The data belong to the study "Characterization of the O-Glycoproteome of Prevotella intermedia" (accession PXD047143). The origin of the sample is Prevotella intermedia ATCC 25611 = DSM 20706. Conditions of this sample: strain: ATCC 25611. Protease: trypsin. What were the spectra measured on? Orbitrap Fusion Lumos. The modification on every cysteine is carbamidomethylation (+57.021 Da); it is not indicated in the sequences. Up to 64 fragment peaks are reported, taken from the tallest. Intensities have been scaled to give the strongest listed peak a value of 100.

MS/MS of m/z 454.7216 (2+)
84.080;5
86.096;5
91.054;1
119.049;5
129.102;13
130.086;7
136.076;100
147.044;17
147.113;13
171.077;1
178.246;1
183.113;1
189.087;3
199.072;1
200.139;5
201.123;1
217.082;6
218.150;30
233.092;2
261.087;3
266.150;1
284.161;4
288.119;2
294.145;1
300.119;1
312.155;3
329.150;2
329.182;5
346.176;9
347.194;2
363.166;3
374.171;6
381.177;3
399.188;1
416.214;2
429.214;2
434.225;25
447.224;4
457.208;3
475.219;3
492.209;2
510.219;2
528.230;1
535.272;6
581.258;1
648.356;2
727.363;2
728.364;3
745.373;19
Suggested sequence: YN[Ammonia-loss]LTSEAK
Estimated probability: 75%
Could also be: other, probability 25%
Precursor neutral mass: 907.429 Da
Fragment assignments: 84.080 K-NH3 immonium | 86.096 L/I immonium | 129.102 y1-H2O | 130.086 y1-NH3 | 136.076 Y immonium | 147.113 y1 | 171.077 internal TS-H2O | 189.087 internal TS | 199.072 internal SE-H2O | 200.139 y2-H2O | 201.123 y2-NH3 | 217.082 internal SE | 218.150 y2 | 233.092 a2 | 261.087 b2 | 288.119 internal SEA | 294.145 internal N[Ammonia-loss]LT-H2O | 312.155 internal N[Ammonia-loss]LT | 329.182 y3-H2O | 346.176 a3 | 347.194 y3 | 374.171 b3 | 399.188 internal N[Ammonia-loss]LTS | 416.214 y4-H2O | 434.225 y4 | 447.224 a4 | 457.208 b4-H2O | 475.219 b4 | 535.272 y5 | 648.356 y6 | 727.363 y7-H2O | 745.373 y7